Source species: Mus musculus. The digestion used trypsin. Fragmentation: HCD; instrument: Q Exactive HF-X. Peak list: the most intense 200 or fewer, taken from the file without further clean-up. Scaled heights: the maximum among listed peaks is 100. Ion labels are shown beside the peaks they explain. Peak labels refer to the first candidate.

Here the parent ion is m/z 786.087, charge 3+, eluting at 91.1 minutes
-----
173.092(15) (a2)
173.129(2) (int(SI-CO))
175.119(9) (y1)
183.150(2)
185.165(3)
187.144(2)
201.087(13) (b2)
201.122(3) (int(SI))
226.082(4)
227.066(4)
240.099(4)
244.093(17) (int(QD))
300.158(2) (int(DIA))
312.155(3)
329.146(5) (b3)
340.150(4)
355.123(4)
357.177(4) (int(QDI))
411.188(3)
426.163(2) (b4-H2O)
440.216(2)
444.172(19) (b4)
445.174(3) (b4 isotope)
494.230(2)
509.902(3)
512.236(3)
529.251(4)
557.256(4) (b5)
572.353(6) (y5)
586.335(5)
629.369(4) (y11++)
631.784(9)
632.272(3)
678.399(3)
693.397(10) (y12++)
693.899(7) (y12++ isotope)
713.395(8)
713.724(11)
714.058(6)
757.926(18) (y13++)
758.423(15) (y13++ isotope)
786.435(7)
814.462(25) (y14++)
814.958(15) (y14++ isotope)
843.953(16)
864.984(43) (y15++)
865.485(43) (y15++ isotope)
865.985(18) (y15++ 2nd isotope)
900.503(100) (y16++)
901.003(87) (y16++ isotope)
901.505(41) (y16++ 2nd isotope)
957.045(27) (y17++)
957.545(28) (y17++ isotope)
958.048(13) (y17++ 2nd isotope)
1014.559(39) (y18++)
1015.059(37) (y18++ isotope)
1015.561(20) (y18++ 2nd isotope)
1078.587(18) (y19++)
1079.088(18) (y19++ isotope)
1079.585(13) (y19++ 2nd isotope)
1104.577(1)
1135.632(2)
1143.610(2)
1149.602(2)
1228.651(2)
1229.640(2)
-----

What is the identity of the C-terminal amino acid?
R = arginine.

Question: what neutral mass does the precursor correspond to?
Subtract 1.00728 from the m/z and multiply the result by 3: 2355.239 Da.

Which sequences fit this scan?
- AEQDIATLEQSISRLEGQVLR (very strong)

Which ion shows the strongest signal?
The ion at m/z 900.503 is y16++, corresponding to the last 16 residues (ATLEQSISRLEGQVLR), charge 2+.